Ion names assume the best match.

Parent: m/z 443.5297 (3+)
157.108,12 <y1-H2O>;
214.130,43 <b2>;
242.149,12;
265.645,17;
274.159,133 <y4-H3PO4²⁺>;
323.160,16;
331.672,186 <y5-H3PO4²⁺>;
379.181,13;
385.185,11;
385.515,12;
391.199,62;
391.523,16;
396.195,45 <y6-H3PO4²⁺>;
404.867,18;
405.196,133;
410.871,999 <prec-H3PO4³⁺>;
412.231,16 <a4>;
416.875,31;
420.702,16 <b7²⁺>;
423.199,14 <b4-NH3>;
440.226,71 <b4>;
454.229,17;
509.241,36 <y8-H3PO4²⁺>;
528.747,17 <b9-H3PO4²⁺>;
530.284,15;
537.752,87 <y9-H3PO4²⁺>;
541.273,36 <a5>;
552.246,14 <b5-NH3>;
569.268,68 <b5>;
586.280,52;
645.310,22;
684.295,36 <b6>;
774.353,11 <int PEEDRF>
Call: RGPEEDRFS[+79.9663]R
ID confidence: confident
Other possibilities: none close
Modified residues: phosphorylation on S9
Calculated mass: 1327.5670 Da
Error: +0.2 ppm
Bonds covered: 5 of 9
Source protein: Eukaryotic translation initiation factor 3 subunit A (EIF3A, Q14152)
Location: 970-979

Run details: The sample was prepared from Homo sapiens. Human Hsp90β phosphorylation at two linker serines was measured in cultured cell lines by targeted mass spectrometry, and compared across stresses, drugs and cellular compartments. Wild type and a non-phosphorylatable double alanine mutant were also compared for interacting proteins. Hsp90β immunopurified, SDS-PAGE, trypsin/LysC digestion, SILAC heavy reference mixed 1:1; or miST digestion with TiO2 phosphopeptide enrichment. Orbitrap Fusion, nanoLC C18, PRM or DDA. Spectra from Orbitrap Fusion.